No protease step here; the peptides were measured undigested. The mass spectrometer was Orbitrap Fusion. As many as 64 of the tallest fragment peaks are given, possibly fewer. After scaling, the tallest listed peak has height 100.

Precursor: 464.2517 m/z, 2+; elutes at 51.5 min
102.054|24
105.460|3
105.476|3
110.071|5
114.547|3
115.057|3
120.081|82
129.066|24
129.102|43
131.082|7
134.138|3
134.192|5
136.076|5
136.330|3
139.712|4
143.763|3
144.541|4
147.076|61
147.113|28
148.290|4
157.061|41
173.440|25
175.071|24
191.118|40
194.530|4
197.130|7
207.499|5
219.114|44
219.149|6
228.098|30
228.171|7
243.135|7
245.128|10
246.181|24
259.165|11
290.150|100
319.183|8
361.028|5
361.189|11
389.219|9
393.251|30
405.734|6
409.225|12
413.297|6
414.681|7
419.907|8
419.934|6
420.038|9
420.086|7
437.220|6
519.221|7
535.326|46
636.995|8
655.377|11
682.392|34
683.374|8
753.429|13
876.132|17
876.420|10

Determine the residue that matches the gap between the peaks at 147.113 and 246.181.
A residue mass of 99.068, that of valine (V), matches the observed gap of 99.068.

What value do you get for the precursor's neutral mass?
Evaluating 2 × (m/z − 1.00728) gives 926.489 Da.

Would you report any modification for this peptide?
No.

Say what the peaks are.
147.11: y1 +K
246.18: y2 +V
393.25: y3 +F
535.33: y5 +AA
682.39: y6 +F
753.43: y7 +A
175.07: b2 +SS
129.10: y1-18
228.17: y2-18
157.06: b2-18
228.10: b3-18
147.08: a2
191.12: int. AF-28
219.11: int. AF
290.15: int. AFA
361.19: int. AFAA
389.22: int. AAFV
437.22: int. FAAF
120.08: immonium F

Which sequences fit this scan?
SSAFAAFVK
Estimated probability: 99%

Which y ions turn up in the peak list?
y1, y2, y3, y5, y6 and y7.

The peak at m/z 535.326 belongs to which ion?
The annotation at m/z 535.326 is y5, which stands for the last 5 residues (AAFVK), charge 1+.

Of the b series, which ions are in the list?
b2.